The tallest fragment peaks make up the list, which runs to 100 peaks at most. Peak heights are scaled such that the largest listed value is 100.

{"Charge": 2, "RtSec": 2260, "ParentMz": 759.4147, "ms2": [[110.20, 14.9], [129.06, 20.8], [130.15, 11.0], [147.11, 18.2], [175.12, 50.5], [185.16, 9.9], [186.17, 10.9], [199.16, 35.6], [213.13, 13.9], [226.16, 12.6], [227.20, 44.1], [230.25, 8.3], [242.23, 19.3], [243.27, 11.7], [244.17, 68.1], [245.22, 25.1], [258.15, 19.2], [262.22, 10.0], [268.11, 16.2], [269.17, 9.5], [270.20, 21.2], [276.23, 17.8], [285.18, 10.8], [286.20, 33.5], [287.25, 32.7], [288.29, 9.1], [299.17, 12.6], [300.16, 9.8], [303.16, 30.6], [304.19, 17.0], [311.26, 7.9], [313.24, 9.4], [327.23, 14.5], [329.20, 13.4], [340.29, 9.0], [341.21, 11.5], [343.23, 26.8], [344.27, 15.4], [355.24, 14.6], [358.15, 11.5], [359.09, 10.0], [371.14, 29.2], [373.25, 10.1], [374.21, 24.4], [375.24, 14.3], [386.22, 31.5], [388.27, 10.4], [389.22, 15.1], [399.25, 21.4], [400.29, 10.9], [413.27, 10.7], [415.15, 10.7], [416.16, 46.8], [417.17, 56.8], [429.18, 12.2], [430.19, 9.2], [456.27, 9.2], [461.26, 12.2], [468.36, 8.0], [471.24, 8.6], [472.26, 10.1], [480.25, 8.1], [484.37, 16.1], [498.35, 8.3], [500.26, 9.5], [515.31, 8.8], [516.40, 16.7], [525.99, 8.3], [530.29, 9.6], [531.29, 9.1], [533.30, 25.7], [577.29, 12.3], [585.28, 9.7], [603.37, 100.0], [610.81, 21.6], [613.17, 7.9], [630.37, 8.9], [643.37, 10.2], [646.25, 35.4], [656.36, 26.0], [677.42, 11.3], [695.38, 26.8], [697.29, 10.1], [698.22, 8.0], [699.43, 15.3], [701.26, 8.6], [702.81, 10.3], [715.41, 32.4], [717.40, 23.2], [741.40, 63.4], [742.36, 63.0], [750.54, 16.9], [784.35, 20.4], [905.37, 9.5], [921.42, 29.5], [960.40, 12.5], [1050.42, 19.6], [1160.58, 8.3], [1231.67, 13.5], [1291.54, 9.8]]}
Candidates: {"IIAGLEHQSSGHIR": 0.99}
PTMs: none
Chemical formula: C65H108N22O20
Calculated mass: 1516.8110 Da
Mass error: +2.5 ppm
Observed mass: 1516.815 Da
Order not shown by the fragments: A3-G4, S9-I13
Fragment ions:
mz,ion
110.20,imm(H)
175.12,y1
199.16,a2
227.20,b2
270.20,a3 or y2-H2O
327.23,a4
355.24,b4
461.26,y8++
468.36,b5
525.99,y9++
646.25,y12++
656.36,y6
750.54,precursor-H2O++
784.35,y7
921.42,y8
1050.42,y9
1291.54,y12

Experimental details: Origin (species): Salmonella phage SPN3US. The sample: material: cells; medium: M9CA medium with glucose. The digesting enzyme was trypsin. Instrument used: Orbitrap Fusion Lumos. Fragment m/z values are accurate only to about 0.5.